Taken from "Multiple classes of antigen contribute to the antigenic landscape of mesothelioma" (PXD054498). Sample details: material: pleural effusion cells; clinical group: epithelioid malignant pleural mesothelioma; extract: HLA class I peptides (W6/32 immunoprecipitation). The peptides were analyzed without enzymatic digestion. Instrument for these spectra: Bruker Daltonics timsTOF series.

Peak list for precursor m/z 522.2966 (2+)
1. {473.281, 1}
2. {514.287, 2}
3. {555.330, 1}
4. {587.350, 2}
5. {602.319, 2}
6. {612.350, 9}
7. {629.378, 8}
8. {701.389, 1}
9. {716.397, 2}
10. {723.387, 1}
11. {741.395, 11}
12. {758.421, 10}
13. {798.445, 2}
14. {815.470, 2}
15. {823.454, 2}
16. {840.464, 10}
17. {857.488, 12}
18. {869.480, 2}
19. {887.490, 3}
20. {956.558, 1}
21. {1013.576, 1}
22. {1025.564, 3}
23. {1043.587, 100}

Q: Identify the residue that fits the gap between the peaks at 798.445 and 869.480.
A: Observed difference: 71.035. Matching residue: alanine (A). Residue mass: 71.037.

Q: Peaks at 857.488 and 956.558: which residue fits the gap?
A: Gap of 99.070 observed, consistent with residue mass 99.068 for valine (V).

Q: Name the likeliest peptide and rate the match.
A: SVVEGGLRAR
Reliability: 0.99

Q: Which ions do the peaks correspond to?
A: y6+ (629.38) | y7+ (758.42) | y8+ (857.49) | y9+ (956.56) | b8+ (798.45) | b9+ (869.48) | y5-NH3+ (555.33) | y6-NH3+ (612.35) | y7-NH3+ (741.40) | y8-NH3+ (840.46) | parent+ (1043.59)

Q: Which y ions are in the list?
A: y6, y7, y8 and y9.

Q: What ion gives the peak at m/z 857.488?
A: That's y8+ at m/z 857.488, in other words the last 8 residues (VEGGLRAR), charge 1+.

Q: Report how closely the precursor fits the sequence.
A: Calculated m/z: 522.3014; error: -9.3 ppm.